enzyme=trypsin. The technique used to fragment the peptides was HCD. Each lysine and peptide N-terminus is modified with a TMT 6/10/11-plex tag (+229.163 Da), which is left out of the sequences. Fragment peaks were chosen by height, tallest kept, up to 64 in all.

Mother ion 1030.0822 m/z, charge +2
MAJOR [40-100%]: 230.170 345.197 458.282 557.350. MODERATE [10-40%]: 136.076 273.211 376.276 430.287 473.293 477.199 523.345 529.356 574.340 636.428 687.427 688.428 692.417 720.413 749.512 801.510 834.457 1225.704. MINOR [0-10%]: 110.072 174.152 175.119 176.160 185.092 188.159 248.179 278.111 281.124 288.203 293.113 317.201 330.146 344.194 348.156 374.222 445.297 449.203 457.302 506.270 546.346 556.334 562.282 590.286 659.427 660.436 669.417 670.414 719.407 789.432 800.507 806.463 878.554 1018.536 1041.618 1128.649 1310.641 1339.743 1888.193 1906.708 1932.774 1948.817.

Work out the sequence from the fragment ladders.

The uncharged mass of the precursor at m/z 1030.0822 (2+) is 2058.150 Da.

y series | from C-terminus | start H2O + H+ (19.018):
y1 376.276: +357.258 = K(+229.16)
y2 523.345: +147.069 = F
y3 636.428: +113.083 = L/I
y4 749.512: +113.084 = L/I
y5 878.554: +129.042 = E
y6 1041.618: +163.064 = Y
y7 1128.649: +87.031 = S
y8 1225.704: +97.055 = P
y9 1339.743: +114.039 = N
From the last y ion to the whole peptide (MH+): 719.41 = a gap (residues unknown)

b series, read from the N-terminus, starting from a proton (1.007):
b1 345.197: +344.190 = D with the terminal +229.16
b2 458.282: +113.085 = L/I
b3 557.350: +99.068 = V
b4 720.413: +163.063 = Y
b5 834.457: +114.044 = N
b7 1018.536: +184.079 = a gap that could be P + S
b9 1310.641: +292.105 = a gap that could be E + Y

The matched peptide is DIVYNPSYELLFK, calculated mass 2058.144 Da. Telling L from I takes more than these masses.

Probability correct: 0.99
Annotated peaks:
  345.197 b_1
  458.282 b_2
  230.170 tag ion
  557.350 b_3
  430.287 a_2
  376.276 y_1
  834.457 b_5
  720.413 b_4
  523.345 y_2
  1225.704 y_8
  529.356 a_3
  636.428 y_3
  136.076 imm Y
  477.199 int(PSYE)
  692.417 a_4
  749.512 y_4
  806.463 a_5
  1041.618 y_6
  590.286 int(PSYEL)
  878.554 y_5
  293.113 int(YE)
  1310.641 b_9
  1128.649 y_7
  1018.536 b_7
  185.092 int(PS)
  278.111 int(YN)
  330.146 int(PSY-H2O)
  348.156 int(PSY)
  317.201 a_1
  1339.743 y_9